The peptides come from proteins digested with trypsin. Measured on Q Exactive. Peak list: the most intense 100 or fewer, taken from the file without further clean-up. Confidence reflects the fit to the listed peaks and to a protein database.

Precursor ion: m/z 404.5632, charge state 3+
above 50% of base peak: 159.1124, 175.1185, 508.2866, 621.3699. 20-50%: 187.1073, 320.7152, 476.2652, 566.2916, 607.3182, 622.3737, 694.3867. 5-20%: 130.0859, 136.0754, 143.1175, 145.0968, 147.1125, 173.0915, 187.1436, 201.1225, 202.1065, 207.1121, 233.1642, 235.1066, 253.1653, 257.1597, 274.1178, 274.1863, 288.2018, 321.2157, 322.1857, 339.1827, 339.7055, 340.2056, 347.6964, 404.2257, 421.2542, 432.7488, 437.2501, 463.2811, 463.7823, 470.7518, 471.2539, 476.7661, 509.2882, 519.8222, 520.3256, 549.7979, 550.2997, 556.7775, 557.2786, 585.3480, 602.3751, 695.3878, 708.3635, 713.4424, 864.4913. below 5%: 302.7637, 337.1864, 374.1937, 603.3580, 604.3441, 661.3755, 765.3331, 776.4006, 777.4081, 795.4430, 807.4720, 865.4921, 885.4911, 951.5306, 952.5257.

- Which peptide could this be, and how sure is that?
    LFSGLKEYVR	confident, 99%

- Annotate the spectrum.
  y1 at 175.1185, y2 at 274.1863, y3 at 437.2501, y4 at 566.2916, y5 at 694.3867, y5^2 at 347.6964, y6 at 807.4720, y7 at 864.4913, y7^2 at 432.7488, y8 at 951.5306, y8^2 at 476.2652, y9^2 at 549.7979, y2-NH3 at 257.1597, y5-NH3^2 at 339.1827, a2 at 233.1642, Y immonium at 136.0754, y8^2 M+1 at 476.7661, y9^2 M+1 at 550.2997, y5 M+1 at 695.3878, y7 M+1 at 865.4921, y8 M+1 at 952.5257

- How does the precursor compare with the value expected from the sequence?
  We calculate m/z 404.5643, so the error is -2.7 ppm.

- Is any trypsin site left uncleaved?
  1 left uncut: after K6.